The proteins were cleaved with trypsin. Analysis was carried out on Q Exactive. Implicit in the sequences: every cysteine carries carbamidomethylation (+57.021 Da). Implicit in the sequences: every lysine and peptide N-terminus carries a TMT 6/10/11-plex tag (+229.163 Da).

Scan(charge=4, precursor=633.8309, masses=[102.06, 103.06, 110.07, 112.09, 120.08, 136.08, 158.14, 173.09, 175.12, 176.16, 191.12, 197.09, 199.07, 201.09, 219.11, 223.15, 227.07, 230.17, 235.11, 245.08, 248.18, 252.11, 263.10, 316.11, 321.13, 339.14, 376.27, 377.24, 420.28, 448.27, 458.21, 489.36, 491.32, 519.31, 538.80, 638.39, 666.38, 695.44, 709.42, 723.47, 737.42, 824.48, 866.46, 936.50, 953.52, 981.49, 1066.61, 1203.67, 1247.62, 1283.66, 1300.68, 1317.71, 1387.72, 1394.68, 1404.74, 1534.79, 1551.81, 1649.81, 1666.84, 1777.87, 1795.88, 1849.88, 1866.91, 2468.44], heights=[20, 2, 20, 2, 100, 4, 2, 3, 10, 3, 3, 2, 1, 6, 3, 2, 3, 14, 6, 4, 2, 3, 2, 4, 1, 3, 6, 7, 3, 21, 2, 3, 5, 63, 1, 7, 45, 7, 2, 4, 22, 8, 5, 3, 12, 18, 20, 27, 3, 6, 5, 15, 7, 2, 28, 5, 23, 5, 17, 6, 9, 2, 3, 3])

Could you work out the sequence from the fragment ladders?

Charge 4+ and m/z 633.8309 put the neutral mass of the precursor at 2531.294 Da.

y ions read from the C-terminal end; the starting point is water plus a proton (19.018):
y1 175.12: +156.10 = R
y3 695.44: +520.32 = a mass that would fit K(+229.16) + Y
y4 824.48: +129.04 = E
y5 953.52: +129.04 = E
y6 1066.61: +113.09 = L/I
y7 1203.67: +137.06 = H
y8 1317.71: +114.04 = N
y9 1404.74: +87.03 = S
y10 1551.81: +147.07 = F
y11 1666.84: +115.03 = D
y12 1795.88: +129.04 = E
y13 1866.91: +71.03 = A
Interval from the last y ion to the full peptide (MH+): 665.39 = an open gap

Reading the b ions from the N-terminus, with a proton (1.007) as the start:
b1 377.24: +376.23 = F with the terminal +229.16
b2 448.27: +71.03 = A
b3 519.31: +71.04 = A
b4 666.38: +147.07 = F
b5 737.42: +71.04 = A
b6 866.46: +129.04 = E
b7 981.49: +115.03 = D

So far the sequence reads FAAFAEDFSNHLEE<gap 520.32>R, with masses in place of the unread parts. Each L may be isoleucine.

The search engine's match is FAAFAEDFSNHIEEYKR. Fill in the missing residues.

- YK(tmt): calculated 520.321, observed 520.32
Calculated mass 2531.285 Da; observed 2531.294 Da.

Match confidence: confident
Peak assignments:
120.08,immonium F
519.31,b3+
666.38,b4+
1404.74,y9+
1203.67,y7+
1551.81,y10+
737.42,b5+
448.27,b2+
110.07,immonium H
1066.61,y6+
102.06,immonium E
981.49,b7+
1666.84,y11+
1317.71,y8+
230.17,tag ion
953.52,y5+
175.12,y1+
1795.88,y12+
824.48,y4+
377.24,b1+
1387.72,y9-NH3+
638.39,a4+
695.44,y3+
201.09,int. AE
1777.87,y12-H2O+
235.11,int. FS
1649.81,y11-NH3+
1534.79,y10-NH3+
866.46,b6+
491.32,a3+
1300.68,y8-NH3+
316.11,int. AED
136.08,immonium Y
245.08,int. ED
1866.91,y13+
252.11,int. NH
339.14,int. SNH
219.11,int. AF
173.09,int. AE-CO
420.28,a2+
191.12,int. AF-CO
936.50,y5-NH3+
227.07,int. ED-H2O
709.42,a5+
112.09,immonium R-NH3
1849.88,y13-NH3+
263.10,int. DF
321.13,int. SNH-H2O